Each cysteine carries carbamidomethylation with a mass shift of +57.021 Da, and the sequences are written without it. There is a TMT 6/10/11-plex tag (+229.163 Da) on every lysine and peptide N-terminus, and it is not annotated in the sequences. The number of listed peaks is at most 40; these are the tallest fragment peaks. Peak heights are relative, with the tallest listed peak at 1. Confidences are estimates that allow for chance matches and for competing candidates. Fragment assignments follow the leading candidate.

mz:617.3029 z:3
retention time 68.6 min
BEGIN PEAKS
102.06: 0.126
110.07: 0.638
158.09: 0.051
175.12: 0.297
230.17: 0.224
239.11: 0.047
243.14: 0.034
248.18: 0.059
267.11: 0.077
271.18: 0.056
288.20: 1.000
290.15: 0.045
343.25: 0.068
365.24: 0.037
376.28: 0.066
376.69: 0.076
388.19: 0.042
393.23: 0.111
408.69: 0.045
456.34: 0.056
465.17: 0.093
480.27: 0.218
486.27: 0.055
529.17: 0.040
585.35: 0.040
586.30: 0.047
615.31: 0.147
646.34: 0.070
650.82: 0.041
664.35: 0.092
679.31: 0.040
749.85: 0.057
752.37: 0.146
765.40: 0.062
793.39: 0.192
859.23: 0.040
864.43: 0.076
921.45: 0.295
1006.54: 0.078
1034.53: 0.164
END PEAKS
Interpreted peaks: Imm-E (102.06), Imm-H (110.07), y1-17 (158.09), y1 (175.12), intact tag (230.17), internal HE-28 (239.11), internal HE (267.11), y2-17 (271.18), y2 (288.20), a1 (365.24), y6-64^2+ (376.69), b1 (393.23), y6^2+ (408.69), b2 (480.27), y4-64 (486.27), internal HEM[+15.9949]D (529.17), b9^2+ (586.30), y5-64 (615.31), b4-18 (646.34), b10^2+ (650.82), b4 (664.35), y5 (679.31), y6-64 (752.37), a5 (765.40), b5 (793.39), b6 (864.43), b7 (921.45), a8 (1006.54), b8 (1034.53)
Peptide matches:
* YSPSEAGLHEM[+15.9949]DIR	99%
Modified residues: oxidation on M11
Elemental formula: C76[13C]4H125N20[15N]O27S
Mass error: -0.6 ppm
Explained intensity: 88%
Bonds covered: 11 of 13
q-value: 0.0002
Order not fixed by the main ion series: P3-S4, M11-D12

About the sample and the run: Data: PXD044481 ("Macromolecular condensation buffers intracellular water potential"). Derived from Mus musculus. Sample conditions: material: primary lung fibroblasts; tmt channels: control, hypoosmotic, hyperosmotic, low temperature, high temperature (duplicates) mixed in one run. The peptides come from proteins digested with trypsin. MS2 spectra: HCD, acquired on Q Exactive.